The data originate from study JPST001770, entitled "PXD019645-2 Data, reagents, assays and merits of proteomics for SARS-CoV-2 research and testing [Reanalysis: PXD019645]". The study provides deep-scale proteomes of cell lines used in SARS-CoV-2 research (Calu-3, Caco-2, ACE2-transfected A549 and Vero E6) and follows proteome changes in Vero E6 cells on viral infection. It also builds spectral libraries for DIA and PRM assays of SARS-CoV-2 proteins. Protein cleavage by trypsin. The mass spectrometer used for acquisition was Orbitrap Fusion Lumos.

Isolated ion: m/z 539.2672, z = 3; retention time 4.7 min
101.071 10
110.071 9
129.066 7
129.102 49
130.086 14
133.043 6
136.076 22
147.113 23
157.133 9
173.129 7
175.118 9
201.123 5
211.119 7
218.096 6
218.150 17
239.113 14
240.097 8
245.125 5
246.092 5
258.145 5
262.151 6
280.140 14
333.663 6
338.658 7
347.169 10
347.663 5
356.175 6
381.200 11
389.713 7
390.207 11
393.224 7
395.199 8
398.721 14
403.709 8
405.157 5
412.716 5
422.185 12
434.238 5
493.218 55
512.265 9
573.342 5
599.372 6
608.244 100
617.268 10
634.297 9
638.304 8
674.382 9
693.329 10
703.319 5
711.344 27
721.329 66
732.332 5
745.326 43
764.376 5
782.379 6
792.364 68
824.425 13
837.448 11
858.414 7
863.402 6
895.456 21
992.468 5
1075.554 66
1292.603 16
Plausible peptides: {"KHETQSLALDAC(+57.02)SR": "almost certain, 99%"}
Modified residues: carbamidomethylation on C12 | Calculated mass: 1614.7784 Da | Backbone bonds with an ion: 9 of 13
Fragment assignments:
101.071 10 imm Q
110.071 9 imm H
129.066 7 none
129.102 49 none
130.086 14 none
133.043 6 imm C(cam)
136.076 22 none
147.113 23 none
157.133 9 none
173.129 7 internal-SL-28
175.118 9 y1
201.123 5 internal-SL
211.119 7 none
218.096 6 none
218.150 17 none
239.113 14 none
240.097 8 none
245.125 5 y2-17
246.092 5 none
258.145 5 none
262.151 6 y2
280.140 14 none
333.663 6 none
338.658 7 none
347.169 10 b6-18(2+)
347.663 5 b6-17(2+)
356.175 6 b6(2+)
381.200 11 none
389.713 7 none
390.207 11 none
393.224 7 none
395.199 8 b3
398.721 14 none
403.709 8 b7-18(2+)
405.157 5 y3-17
412.716 5 b7(2+)
422.185 12 y3
434.238 5 none
493.218 55 y4
512.265 9 none
573.342 5 none
599.372 6 none
608.244 100 y5
617.268 10 none
634.297 9 none
638.304 8 none
674.382 9 none
693.329 10 b6-18
703.319 5 y6-18
711.344 27 b6
721.329 66 y6
732.332 5 none
745.326 43 none
764.376 5 none
782.379 6 none
792.364 68 y7
824.425 13 b7
837.448 11 none
858.414 7 none
863.402 6 none
895.456 21 b8
992.468 5 none
1075.554 66 none
1292.603 16 none